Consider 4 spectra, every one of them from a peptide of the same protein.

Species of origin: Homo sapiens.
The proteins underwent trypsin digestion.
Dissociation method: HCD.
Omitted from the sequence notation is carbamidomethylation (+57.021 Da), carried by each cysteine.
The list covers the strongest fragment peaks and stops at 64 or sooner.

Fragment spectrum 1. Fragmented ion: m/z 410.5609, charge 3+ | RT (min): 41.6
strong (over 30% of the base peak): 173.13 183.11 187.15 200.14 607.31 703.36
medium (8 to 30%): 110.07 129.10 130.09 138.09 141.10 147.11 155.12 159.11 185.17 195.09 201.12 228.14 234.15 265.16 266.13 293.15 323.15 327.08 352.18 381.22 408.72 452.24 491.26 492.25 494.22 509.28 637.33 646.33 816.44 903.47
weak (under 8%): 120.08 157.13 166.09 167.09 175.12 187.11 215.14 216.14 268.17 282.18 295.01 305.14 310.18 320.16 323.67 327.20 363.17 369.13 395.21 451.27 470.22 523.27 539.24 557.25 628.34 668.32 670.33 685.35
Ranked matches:
1. NLVSLGHQFSK | 99%
Fragment annotation: 110.07 (Imm-H), 120.08 (Imm-F), 129.10 (y1-H2O), 130.09 (y1-NH3), 147.11 (y1), 159.11 (int(VS-CO)), 167.09 (int(GH-CO)), 173.13 (int(SL-CO)), 183.11 (int(SL-H2O)), 187.11 (int(VS)), 195.09 (int(GH)), 200.14 (a2), 201.12 (int(SL)), 216.14 (y2-H2O), 228.14 (b2), 234.15 (y2), 266.13 (int(HQ)), 310.18 (b3-NH3), 323.15 (int(GHQ)), 323.67 (y5++), 327.20 (b3), 352.18 (y6++), 363.17 (int(QFS)), 381.22 (y3), 395.21 (int(SLGH)), 408.72 (y7++), 452.24 (y8++), 470.22 (int(GHQF)), 491.26 (y4-H2O), 492.25 (y4-NH3), 509.28 (y4), 646.33 (y5), 685.35 (y6-H2O), 703.36 (y6), 816.44 (y7), 903.47 (y8)

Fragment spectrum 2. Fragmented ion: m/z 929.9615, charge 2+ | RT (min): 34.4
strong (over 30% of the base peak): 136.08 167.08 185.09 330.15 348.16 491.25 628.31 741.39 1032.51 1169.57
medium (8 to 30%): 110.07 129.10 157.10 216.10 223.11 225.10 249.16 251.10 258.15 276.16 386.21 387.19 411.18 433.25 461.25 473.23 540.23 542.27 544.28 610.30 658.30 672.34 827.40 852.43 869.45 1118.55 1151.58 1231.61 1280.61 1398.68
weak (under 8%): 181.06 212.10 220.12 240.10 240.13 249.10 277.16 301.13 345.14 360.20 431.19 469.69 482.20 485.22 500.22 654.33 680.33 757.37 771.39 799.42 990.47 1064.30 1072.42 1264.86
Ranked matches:
1. PSYLTQHYQLHSQEK | 99%
Fragment annotation: 110.07 (Imm-H), 129.10 (y1-H2O), 136.08 (Imm-Y), 157.10 (a2), 167.08 (b2-H2O), 185.09 (b2), 216.10 (int(SQ)), 223.11 (int(SY-CO)), 225.10 (int(HS)), 249.16 (int(YL-CO)), 251.10 (int(SY)), 258.15 (y2-H2O), 276.16 (y2), 277.16 (int(YL)), 301.13 (int(HY)), 330.15 (b3-H2O), 345.14 (int(SQE)), 348.16 (b3), 386.21 (y3-H2O), 387.19 (y3-NH3), 433.25 (a4), 461.25 (b4), 473.23 (y4-H2O), 482.20 (int(HSQE)), 491.25 (y4), 542.27 (int(HYQL)), 544.28 (b5-H2O), 610.30 (y5-H2O), 628.31 (y5), 672.34 (b6-H2O), 741.39 (y6), 799.42 (a7), 827.40 (b7), 852.43 (y7-NH3), 869.45 (y7), 990.47 (b8), 1032.51 (y8), 1169.57 (y9), 1231.61 (b10), 1280.61 (y10-NH3), 1398.68 (y11)

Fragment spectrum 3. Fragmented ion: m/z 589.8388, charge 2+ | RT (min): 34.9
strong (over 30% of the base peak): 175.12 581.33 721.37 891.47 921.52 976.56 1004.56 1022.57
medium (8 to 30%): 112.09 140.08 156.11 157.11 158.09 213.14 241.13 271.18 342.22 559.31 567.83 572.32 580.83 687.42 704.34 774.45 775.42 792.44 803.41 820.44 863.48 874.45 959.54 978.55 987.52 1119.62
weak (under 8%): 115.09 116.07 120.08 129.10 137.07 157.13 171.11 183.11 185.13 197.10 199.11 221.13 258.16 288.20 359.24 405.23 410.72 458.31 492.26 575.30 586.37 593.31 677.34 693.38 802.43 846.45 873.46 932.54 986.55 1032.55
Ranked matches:
1. RTFSTQVALR | 99%
Fragment annotation: 112.09 (Imm-R-NH3), 120.08 (Imm-F), 157.11 (y1-H2O), 157.13 (int(AL-CO)), 158.09 (y1-NH3), 171.11 (int(VA)), 175.12 (y1), 185.13 (int(AL)), 241.13 (b2-NH3), 258.16 (b2), 271.18 (y2-NH3), 288.20 (y2), 342.22 (y3-NH3), 359.24 (y3), 405.23 (b3), 410.72 (b7++), 458.31 (y4), 492.26 (b4), 575.30 (b5-H2O), 580.83 (p-H2O++), 581.33 (p-NH3++), 586.37 (y5), 593.31 (b5), 687.42 (y6), 693.38 (a6), 704.34 (b6-NH3), 721.37 (b6), 774.45 (y7), 792.44 (a7), 802.43 (b7-H2O), 803.41 (b7-NH3), 820.44 (b7), 863.48 (a8), 873.46 (b8-H2O), 874.45 (b8-NH3), 891.47 (b8), 921.52 (y8), 976.56 (a9), 986.55 (b9-H2O), 987.52 (b9-NH3), 1004.56 (b9), 1022.57 (y9)

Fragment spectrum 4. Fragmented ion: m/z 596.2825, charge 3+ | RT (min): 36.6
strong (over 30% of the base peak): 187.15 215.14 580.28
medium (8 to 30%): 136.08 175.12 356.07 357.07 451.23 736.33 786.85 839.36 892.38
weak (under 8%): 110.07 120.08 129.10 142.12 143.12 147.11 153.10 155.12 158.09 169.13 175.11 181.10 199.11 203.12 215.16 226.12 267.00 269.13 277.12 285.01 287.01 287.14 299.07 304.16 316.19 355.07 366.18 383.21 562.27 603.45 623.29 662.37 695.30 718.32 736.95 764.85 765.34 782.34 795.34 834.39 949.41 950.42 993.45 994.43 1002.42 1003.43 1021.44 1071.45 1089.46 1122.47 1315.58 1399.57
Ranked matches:
1. TLTPERSYGSDEFER | 99%
Fragment annotation: 120.08 (Imm-F), 136.08 (Imm-Y), 158.09 (y1-NH3), 175.12 (y1), 181.10 (int(TP-H2O)), 187.15 (a2), 199.11 (int(TP)), 215.14 (b2), 226.12 (y3++), 277.12 (int(EF)), 287.14 (y2-NH3), 304.16 (y2), 316.19 (b3), 383.21 (int(PER)), 451.23 (y3), 562.27 (y4-H2O), 580.28 (y4), 623.29 (y10++), 695.30 (y5), 736.33 (y12++), 782.34 (y6), 786.85 (y13++), 834.39 (y14-H2O++), 839.36 (y7), 1002.42 (y8), 1071.45 (y9-H2O), 1089.46 (y9)

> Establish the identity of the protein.
Zinc finger imprinted 2 (ZIM2, Q9NZV7).

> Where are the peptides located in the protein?
NLVSLGHQFSK (211-221), TLTPERSYGSDEFER (276-290), RTFSTQVALR (335-344), PSYLTQHYQLHSQEK (506-520).

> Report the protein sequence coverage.
10% of the sequence (51 out of 527 residues).